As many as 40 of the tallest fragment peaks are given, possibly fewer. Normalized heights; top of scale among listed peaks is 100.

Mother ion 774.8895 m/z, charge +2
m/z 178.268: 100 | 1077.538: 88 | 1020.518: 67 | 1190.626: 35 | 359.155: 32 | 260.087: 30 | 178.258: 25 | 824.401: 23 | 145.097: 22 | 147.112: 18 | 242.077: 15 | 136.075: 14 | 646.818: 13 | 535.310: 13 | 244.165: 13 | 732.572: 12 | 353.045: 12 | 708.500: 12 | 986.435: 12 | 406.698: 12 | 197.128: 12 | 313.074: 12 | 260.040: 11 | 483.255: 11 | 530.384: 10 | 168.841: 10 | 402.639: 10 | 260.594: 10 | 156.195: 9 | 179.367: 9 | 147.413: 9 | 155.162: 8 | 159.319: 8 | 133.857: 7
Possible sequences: {"GSDVLGPVSSDSLSTK": "good"}
Chemical formula: C64H109N17O27 | Share of listed intensity explained: 47% | Bond coverage: 7 of 15 | Measured neutral mass: 1547.764 Da | Residues the ladder does not order: G1-D3, P7-V8, S9-D11, S12-T15
Annotated peaks: 147.112 y1+, 535.310 y5+, 824.401 y8+, 1020.518 y10+, 1077.538 y11+, 1190.626 y12+, 260.087 b3+, 359.155 b4+, 242.077 b3-H2O+, 197.128 internal PV

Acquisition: Sample conditions: organism: Papio (baboon). Proteolytic enzyme: trypsin. The instrument was Orbitrap Fusion Lumos, and the fragmentation method was HCD.